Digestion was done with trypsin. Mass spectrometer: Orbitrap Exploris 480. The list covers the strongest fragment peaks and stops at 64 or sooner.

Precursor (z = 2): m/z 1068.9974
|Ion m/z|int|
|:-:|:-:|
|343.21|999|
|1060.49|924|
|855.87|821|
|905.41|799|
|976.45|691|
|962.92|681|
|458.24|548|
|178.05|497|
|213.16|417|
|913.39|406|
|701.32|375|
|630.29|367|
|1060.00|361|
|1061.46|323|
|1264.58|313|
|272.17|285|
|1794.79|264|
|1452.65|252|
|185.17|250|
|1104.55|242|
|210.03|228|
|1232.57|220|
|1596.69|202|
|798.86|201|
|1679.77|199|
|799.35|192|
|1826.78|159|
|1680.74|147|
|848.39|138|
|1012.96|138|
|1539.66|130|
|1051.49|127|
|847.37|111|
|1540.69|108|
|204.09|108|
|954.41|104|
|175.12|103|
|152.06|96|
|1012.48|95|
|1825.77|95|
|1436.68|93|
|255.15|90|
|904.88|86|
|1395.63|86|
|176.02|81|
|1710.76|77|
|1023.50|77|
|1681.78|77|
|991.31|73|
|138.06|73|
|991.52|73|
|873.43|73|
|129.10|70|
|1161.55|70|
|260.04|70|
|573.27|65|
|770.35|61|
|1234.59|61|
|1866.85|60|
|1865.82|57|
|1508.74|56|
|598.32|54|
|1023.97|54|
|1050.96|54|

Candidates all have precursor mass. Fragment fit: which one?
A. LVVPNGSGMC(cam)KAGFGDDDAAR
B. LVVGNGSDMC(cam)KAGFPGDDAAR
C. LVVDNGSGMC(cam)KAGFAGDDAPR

Selected: C, LVVDNGSGMC(cam)KAGFAGDDAPR. Count the b and y ions that match: 5 for A, 17 for B and 32 for C.

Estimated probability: 99%
Interpreted peaks: 343.21 y3, 1060.49 prec-NH3++, 855.87 y17++, 905.41 y9, 976.45 y10, 962.92 y19++, 458.24 y4, 213.16 b2, 913.39 y18++, 701.32 y7, 630.29 y6, 1060.00 prec-H2O++, 1264.58 y12, 272.17 y2, 1794.79 b18, 1452.65 y14, 185.17 a2, 1104.55 y11, 1232.57 b12, 1596.69 y16, 798.86 y16++, 1679.77 b17, 1826.78 y18 M+1, 848.39 y8, 1539.66 y15, 847.37 y17-NH3++, 954.41 y19-NH3++, 175.12 y1, 1825.77 y18, 1436.68 b14, 255.15 y2-NH3, 904.88 y18-NH3++, 1395.63 y13, 1710.76 y17, 873.43 b9, 1161.55 b11, 573.27 y5, 770.35 y15++, 1865.82 b19, 598.32 b6